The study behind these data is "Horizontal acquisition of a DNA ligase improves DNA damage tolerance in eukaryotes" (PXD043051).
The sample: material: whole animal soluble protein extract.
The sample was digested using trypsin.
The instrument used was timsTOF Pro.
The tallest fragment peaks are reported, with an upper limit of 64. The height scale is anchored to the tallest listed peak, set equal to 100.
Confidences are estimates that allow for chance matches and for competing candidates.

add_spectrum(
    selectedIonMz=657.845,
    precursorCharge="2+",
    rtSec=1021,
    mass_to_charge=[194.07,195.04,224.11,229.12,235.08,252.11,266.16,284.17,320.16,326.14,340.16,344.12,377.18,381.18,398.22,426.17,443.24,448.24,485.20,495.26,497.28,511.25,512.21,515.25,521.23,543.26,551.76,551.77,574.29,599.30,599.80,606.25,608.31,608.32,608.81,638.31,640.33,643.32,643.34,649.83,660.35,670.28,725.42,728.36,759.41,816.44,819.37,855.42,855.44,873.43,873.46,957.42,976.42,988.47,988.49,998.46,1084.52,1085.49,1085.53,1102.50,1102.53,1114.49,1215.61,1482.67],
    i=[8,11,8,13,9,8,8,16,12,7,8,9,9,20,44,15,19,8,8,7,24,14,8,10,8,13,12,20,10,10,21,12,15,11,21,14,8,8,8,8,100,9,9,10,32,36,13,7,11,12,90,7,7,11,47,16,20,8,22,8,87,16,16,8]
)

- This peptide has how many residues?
  The peptide has 12 residues.

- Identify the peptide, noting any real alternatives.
  1. VINDGGVYVNHK, very strong, 99%

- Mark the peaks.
  int NH-CO	224.11
int NH	252.11
y2-H2O	266.16
y2	284.17
int GVY	320.16
int NDGG	344.12
int YVN	377.18
y3-NH3	381.18
y3	398.22
y4	497.28
y10-NH3++	543.26
y10++	551.77
y11-H2O++	599.30
y11-NH3++	599.80
y11++	608.31
y11++ iso1	608.81
b7-NH3	638.31
y5-NH3	643.32
y5	660.35
y6	759.41
y7	816.44
y8	873.46
y9	988.49
y10-H2O	1084.52
y10-NH3	1085.49
y10-H2O iso1	1085.53
y10	1102.53
y11	1215.61

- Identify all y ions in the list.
  y2, y3, y4, y5, y6, y7, y8, y9, y10 and y11.

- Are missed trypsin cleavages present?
  It has none.

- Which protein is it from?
  Tyrosine--tRNA ligase (XAT740_LOCUS13958, A0A814I0Q2, Adineta ricciae), residues 417 to 428; it is shared, with other genes numbering 6.

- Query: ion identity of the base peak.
  m/z 660.35, ion y5, the last 5 residues (YVNHK), charge 1+.